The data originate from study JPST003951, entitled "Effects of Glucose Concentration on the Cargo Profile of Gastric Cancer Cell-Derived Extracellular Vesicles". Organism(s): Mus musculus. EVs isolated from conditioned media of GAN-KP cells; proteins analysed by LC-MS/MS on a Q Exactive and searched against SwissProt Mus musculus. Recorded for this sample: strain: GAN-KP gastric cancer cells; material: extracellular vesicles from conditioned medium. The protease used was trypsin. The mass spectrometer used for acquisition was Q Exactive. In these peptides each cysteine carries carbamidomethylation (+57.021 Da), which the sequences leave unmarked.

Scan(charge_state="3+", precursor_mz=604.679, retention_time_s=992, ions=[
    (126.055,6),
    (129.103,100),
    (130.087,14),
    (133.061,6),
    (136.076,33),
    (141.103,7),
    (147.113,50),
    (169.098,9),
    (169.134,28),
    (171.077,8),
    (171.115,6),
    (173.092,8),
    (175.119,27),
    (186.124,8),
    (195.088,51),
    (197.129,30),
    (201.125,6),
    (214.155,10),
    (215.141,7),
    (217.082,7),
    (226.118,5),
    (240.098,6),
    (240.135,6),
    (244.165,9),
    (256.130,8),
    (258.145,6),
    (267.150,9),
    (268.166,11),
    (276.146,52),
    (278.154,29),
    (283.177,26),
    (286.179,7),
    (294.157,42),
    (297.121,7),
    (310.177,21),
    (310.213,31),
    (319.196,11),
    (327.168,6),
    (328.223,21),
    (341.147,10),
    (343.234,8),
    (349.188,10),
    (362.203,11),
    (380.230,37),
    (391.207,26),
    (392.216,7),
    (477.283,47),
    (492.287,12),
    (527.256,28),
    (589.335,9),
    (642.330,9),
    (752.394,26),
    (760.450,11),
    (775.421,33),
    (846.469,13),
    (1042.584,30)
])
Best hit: HGVPPPGKPVASVNISQK
P(correct): 0.99
Modified residues: none
Monoisotopic mass: 1811.0054 Da
Share of listed intensity explained: 55%
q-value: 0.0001
Source protein: Tyrosine-protein phosphatase non-receptor type 23 (Ptpn23, Q6PB44)
Organism: Mus musculus
Neutral mass: 1811.015 Da
Order not shown by the fragments: H1-G2, P5-G7, P9-V10, S12-V13, N14-I15, S16-Q17
Fragment assignments: 147.113 [y1]; 362.203 [y3]; 589.335 [y5]; 775.421 [y7]; 846.469 [y8]; 1042.584 [y10]; 195.088 [b2]; 294.157 [b3]; 391.207 [b4]; 642.330 [b7]; 129.103 [y1-H2O]; 130.087 [y1-NH3]; 258.145 [y2-NH3]; 173.092 [y3-NH3++]; 276.146 [b3-H2O]; 268.166 [int(PVA)]; 283.177 [int(PGK)]; 349.188 [int(PPPG)]; 380.230 [int(PPGK)]; 477.283 [int(PPPGK)]